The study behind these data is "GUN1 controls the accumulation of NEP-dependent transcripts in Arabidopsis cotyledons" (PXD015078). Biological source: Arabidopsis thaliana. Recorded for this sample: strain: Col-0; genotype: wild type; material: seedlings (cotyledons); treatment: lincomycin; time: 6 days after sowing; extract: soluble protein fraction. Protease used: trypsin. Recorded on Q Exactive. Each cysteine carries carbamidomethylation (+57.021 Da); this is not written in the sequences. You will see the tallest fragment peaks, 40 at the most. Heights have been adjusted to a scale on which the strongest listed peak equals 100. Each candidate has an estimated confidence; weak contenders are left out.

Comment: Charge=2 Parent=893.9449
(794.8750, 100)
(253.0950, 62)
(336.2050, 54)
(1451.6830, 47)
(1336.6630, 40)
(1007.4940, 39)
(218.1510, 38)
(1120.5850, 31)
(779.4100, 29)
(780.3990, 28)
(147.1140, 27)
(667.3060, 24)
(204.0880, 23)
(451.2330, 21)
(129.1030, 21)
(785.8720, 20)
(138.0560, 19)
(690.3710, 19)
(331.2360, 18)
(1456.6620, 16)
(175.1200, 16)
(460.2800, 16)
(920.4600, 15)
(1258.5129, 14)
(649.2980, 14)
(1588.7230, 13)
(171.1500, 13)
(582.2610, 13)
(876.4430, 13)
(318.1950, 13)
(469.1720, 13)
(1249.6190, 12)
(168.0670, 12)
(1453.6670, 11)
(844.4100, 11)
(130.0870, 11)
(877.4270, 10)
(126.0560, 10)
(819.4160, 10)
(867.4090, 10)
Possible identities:
- VVHDSELSTETEEIAK: very high, 99%
Modifications: none | Molecular formula: C75H123N19O31 | Theoretical neutral mass: 1785.8632 Da | Precursor mass error: +6.7 ppm | Cleavages seen: 14 of 15 | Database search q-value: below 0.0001 | Stretches of unproven order: T11-E12
Ions assigned:
794.8750 y14 2+
253.0950 internal HD
336.2050 b3
1451.6830 y13
1336.6630 y12
1007.4940 y9
218.1510 y2
1120.5850 y10
780.3990 b7
147.1140 y1
667.3060 b6
451.2330 b4
129.1030 y1-H2O
785.8720 y14-H2O 2+
690.3710 y6
331.2360 y3
1456.6620 b13
460.2800 y4
920.4600 y8
649.2980 b6-H2O
1588.7230 y14
171.1500 a2
318.1950 b3-H2O
469.1720 internal HDSE
1249.6190 y11
844.4100 y15 2+
130.0870 y1-NH3
819.4160 y7